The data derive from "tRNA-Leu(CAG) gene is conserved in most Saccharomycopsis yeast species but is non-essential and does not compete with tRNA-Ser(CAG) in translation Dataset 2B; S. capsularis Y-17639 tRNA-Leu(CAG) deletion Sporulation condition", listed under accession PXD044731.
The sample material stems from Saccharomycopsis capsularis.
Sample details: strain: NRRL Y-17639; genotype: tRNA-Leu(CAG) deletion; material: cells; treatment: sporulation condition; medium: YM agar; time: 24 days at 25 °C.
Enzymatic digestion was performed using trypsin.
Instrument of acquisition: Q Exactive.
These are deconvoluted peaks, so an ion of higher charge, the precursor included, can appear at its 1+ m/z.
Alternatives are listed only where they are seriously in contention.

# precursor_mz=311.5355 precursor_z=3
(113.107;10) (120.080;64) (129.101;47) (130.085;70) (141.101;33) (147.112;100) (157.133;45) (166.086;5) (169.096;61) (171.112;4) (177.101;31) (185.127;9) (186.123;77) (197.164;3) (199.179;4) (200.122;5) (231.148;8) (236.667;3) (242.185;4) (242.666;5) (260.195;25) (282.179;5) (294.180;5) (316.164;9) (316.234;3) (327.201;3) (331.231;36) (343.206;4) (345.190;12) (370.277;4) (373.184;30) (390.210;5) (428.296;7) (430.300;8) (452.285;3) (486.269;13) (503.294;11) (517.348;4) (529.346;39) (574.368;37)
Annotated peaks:
120.080,immonium F
129.101,y1-H2O
130.085,y1-NH3
147.112,y1
157.133,internal AI-CO
171.112,internal VA
177.101,a2
185.127,internal AI
242.185,y2-H2O
260.195,y2
331.231,y3
373.184,b3-NH3
390.210,b3
430.300,y4
486.269,b4-NH3
503.294,b4
Candidates, best first:
1) GFK[Carbamidomethyl]LVAIK 0.70
2) none of these 0.30
Measured neutral mass: 931.585 Da